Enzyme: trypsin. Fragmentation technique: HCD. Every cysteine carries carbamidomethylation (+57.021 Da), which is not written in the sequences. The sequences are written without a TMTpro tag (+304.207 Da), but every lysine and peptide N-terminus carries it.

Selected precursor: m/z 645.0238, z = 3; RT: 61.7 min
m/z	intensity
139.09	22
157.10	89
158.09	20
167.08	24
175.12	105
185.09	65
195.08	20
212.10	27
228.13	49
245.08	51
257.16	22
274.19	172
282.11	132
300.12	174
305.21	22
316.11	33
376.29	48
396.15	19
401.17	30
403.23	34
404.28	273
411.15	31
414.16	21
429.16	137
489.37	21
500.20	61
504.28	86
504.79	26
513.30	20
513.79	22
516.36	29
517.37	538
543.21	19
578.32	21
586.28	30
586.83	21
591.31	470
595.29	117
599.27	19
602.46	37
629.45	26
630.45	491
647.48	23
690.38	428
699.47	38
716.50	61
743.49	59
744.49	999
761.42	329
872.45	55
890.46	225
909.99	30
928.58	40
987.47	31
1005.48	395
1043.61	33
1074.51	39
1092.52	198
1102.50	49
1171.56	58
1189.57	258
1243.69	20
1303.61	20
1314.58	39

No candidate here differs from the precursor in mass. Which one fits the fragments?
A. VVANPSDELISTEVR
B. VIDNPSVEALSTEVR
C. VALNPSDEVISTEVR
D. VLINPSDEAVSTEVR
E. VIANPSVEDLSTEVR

Answer: D
b and y ion matches: 6 for A, 7 for B, 6 for C, 20 for D and 7 for E.

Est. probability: 99%
Peak assignments:
157.10,internal PS-CO
158.09,y1-NH3
167.08,internal PS-H2O
175.12,y1
185.09,internal PS
212.10,internal NP
228.13,internal IN
245.08,internal DE
257.16,y2-NH3
274.19,y2
282.11,internal PSD-H2O
300.12,internal PSD
305.21,intact tag
316.11,internal DEA
376.29,a1
403.23,y3
404.28,b1
414.16,internal NPSD
429.16,internal PSDE
489.37,a2
500.20,internal PSDEA
504.28,y4
517.37,b2
586.28,y11-H2O++
591.31,y5
595.29,y11++
599.27,internal PSDEAV
602.46,a3
630.45,b3
690.38,y6
716.50,a4
744.49,b4
761.42,y7
872.45,y8-H2O
890.46,y8
928.58,b6
987.47,y9-H2O
1005.48,y9
1043.61,b7
1074.51,y10-H2O
1092.52,y10
1171.56,y11-H2O
1189.57,y11
1243.69,b9
1303.61,y12